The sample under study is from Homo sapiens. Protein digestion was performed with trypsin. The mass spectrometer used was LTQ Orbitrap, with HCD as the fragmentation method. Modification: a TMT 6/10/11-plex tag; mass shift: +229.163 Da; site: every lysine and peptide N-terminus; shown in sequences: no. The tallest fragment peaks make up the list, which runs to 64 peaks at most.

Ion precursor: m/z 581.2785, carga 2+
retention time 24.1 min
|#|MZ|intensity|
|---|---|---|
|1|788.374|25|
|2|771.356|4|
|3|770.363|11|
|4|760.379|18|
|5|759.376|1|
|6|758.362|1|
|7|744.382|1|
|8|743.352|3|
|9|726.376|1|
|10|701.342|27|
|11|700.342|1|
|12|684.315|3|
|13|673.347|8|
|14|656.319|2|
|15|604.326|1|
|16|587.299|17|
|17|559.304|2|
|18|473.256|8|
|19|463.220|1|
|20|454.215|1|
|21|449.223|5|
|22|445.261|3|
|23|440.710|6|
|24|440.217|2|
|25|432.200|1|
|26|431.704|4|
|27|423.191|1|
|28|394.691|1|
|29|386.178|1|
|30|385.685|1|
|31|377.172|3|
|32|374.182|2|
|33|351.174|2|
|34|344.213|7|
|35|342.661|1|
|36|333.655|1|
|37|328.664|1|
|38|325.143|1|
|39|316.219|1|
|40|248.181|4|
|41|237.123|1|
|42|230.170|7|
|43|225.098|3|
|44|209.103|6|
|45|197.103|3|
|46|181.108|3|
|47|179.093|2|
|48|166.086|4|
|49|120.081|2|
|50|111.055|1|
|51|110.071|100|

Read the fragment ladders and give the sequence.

Charge 2+ and m/z 581.2785 put the neutral mass of the precursor at 1160.542 Da.

y series (read from the C-terminus; start 19.018, water plus a proton):
y1 166.086: +147.068 = F
y2 237.123: +71.037 = A
y3 374.182: +137.059 = H
Last y ion to MH+: 787.37 = an unresolved gap

b ions in order from the N-terminus, measured from a proton (1.007):
b1 344.213: +343.206 = N with the terminal +229.16
b2 473.256: +129.043 = E
b3 587.299: +114.043 = N
b4 701.342: +114.043 = N
b5 788.374: +87.032 = S
Whole peptide (MH+, less water) minus the last b ion: 355.17 = an unresolved gap

Match: NENNSHAF, calculated mass 1160.541 Da.

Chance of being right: 99%
Matched peaks: 110.071 [imm H], 120.081 [imm F], 166.086 [y1], 181.108 [int HA-CO], 197.103 [int SH-CO], 209.103 [int HA], 225.098 [int SH], 230.170 [cleaved tag], 237.123 [y2], 316.219 [a1], 344.213 [b1], 374.182 [y3], 445.261 [a2], 454.215 [b6-H2O²⁺], 463.220 [b6²⁺], 473.256 [b2], 559.304 [a3], 587.299 [b3], 673.347 [a4], 684.315 [b4-NH3], 701.342 [b4], 760.379 [a5], 770.363 [b5-H2O], 788.374 [b5]